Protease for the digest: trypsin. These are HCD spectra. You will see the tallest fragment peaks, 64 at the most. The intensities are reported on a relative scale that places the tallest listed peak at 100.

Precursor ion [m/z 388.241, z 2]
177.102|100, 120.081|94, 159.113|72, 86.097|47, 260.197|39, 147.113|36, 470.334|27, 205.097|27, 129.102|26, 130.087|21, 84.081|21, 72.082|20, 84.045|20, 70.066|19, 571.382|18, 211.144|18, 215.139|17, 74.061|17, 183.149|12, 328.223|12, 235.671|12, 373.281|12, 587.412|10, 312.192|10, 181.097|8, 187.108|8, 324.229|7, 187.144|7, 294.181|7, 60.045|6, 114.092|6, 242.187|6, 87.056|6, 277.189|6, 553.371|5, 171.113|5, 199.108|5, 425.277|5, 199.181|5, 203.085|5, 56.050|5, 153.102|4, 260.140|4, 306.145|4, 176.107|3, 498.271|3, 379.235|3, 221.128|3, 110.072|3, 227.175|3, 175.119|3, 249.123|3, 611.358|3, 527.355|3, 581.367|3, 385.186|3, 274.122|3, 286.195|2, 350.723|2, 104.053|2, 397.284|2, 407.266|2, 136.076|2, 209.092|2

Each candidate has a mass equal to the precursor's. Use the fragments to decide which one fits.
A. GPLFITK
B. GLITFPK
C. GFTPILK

Choose C, GFTPILK. Number of matched b and y ions: 1 for A, 2 for B and 9 for C.

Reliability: near certain
Explained peaks: 147.11 [y1+], 260.20 [y2+], 373.28 [y3+], 470.33 [y4+], 235.67 [y4++], 571.38 [y5+], 286.20 [y5++], 205.10 [b2+], 306.15 [b3+], 129.10 [y1-H2O+], 130.09 [y1-NH3+], 242.19 [y2-H2O+], 553.37 [y5-H2O+], 277.19 [y5-H2O++], 350.72 [y6-H2O++], 385.19 [b4-H2O+], 498.27 [b5-H2O+], 611.36 [b6-H2O+], 177.10 [a2+], 379.24 [precursor-H2O++], 171.11 [internal TP-CO], 181.10 [internal TP-H2O], 183.15 [internal PI-CO], 199.11 [internal TP], 199.18 [internal IL-CO], 211.14 [internal PI], 221.13 [internal FT-CO], 227.18 [internal IL], 249.12 [internal FT], 294.18 [internal TPI-H2O], 312.19 [internal TPI], 324.23 [internal PIL], 425.28 [internal TPIL], 70.07 [imm(P)], 74.06 [imm(T)], 84.08 [imm(K-NH3)], 86.10 [imm(L/I)], 120.08 [imm(F)]